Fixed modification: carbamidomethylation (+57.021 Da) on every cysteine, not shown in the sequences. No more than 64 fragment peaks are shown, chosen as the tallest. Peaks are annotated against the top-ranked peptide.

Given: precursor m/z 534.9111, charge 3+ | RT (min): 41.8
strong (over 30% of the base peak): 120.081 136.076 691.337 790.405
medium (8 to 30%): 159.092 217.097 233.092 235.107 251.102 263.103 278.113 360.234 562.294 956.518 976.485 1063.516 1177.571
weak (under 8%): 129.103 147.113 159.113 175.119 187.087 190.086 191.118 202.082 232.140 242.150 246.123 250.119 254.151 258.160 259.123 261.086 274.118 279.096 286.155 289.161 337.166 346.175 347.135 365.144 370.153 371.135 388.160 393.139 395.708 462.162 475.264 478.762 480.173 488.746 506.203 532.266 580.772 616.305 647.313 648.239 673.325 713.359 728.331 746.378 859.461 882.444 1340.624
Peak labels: [(120.081, "imm(F)"), (136.076, "imm(Y)"), (159.092, "imm(W)"), (175.119, "y1"), (202.082, "int NS"), (232.140, "y2"), (235.107, "a2"), (246.123, "int SW-CO"), (251.102, "int DY-CO"), (258.160, "int WV-CO"), (263.103, "b2"), (274.118, "int SW"), (279.096, "int DY"), (286.155, "int WV"), (337.166, "y6-H2O++"), (346.175, "y6++"), (347.135, "int YNS-H2O"), (360.234, "y3"), (365.144, "int YNS"), (370.153, "int NSW-H2O"), (388.160, "int NSW"), (393.139, "int DYN"), (395.708, "y7++"), (475.264, "y4"), (480.173, "int DYNS"), (488.746, "y8++"), (532.266, "y9++"), (562.294, "y5"), (580.772, "y10-NH3++"), (673.325, "y6-H2O"), (691.337, "y6"), (728.331, "y12++"), (790.405, "y7"), (976.485, "y8"), (1063.516, "y9"), (1177.571, "y10"), (1340.624, "y11")]
Ranked matches:
* FDYNSWVESDKGR: 0.99
Theoretical neutral mass: 1601.7110 Da; Intensity explained: 77%; Cleavages seen: 12 of 12; Source protein: ANP1 protein (SMACR_05540, A0A8S8ZTX1); Protein positions: 284-296; Protein's organism: Sordaria macrospora; Observed mass: 1601.711 Da
Looks chimeric with: YNISAVPIVDKDNR (3+), giving b2 278.113, y2 289.161, y5 647.313, y6 746.378, y7 859.461, y8 956.518

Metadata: Sample: Sordaria macrospora. Proteogenomics study refining the genome annotation of the model fungus Sordaria macrospora by combining database searches, six-frame translation and de novo peptide sequencing. Wild-type mycelium was grown in different media (BMM, CM, SWG) and for different times (2 to 7 days) to cover developmental and physiological states, including detection of A-to-I RNA editing events. Experimental condition: strain: R19027 (wild type); genotype: wild type; genome: PRJNA391581; material: mycelium; time: 7 days; medium: BMM liquid medium; method: trypsin digestion, pH 8. The protease used was trypsin.